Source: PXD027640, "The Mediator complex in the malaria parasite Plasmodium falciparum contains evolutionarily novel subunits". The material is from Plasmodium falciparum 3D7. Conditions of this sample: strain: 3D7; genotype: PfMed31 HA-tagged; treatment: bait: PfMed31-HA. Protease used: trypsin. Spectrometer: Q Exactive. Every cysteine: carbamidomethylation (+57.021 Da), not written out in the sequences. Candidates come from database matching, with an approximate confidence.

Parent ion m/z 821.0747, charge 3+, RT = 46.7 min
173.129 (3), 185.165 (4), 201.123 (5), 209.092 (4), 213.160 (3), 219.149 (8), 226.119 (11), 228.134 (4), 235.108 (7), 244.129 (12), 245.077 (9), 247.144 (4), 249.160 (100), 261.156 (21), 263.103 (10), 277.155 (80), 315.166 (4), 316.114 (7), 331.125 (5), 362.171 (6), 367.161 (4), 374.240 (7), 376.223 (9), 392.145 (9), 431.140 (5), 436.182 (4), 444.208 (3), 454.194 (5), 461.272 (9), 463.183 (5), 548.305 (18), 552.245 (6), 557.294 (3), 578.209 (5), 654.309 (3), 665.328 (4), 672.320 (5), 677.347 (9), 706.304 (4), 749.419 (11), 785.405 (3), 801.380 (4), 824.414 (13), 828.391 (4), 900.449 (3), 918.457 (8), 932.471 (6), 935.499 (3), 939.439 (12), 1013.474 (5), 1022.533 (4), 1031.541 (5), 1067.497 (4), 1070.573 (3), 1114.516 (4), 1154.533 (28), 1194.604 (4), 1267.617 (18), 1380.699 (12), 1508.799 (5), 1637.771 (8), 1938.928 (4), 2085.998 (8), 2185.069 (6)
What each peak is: 173.129 (int LS-CO), 185.165 (int LV-CO), 201.123 (int LS), 213.160 (int LV), 219.149 (int VF-CO), 228.134 (int IN), 235.108 (int FD-CO), 244.129 (y2-NH3), 245.077 (int DE), 247.144 (int VF), 249.160 (a2), 261.156 (y2), 263.103 (int FD), 277.155 (b2), 315.166 (int ADK), 316.114 (int DEA), 331.125 (int SQD), 362.171 (int VFD), 374.240 (y3), 376.223 (b3), 392.145 (int FDE), 431.140 (int DEAD), 444.208 (int EADK), 461.272 (y4), 463.183 (int FDEA), 548.305 (y5), 677.347 (y6), 824.414 (y7), 939.439 (y8), 1067.497 (y9), 1154.533 (y10), 1194.604 (b10), 1267.617 (y11), 1380.699 (y12), 1508.799 (y13), 1938.928 (y17), 2085.998 (y18), 2185.069 (y19)
Candidates, best first:
1. YLVFDEADKLLSQDFESSINK: 0.99
Theoretical neutral mass: 2460.2060 Da; Mass error: -1.5 ppm; Matched intensity: 79%; Measured neutral mass: 2460.202 Da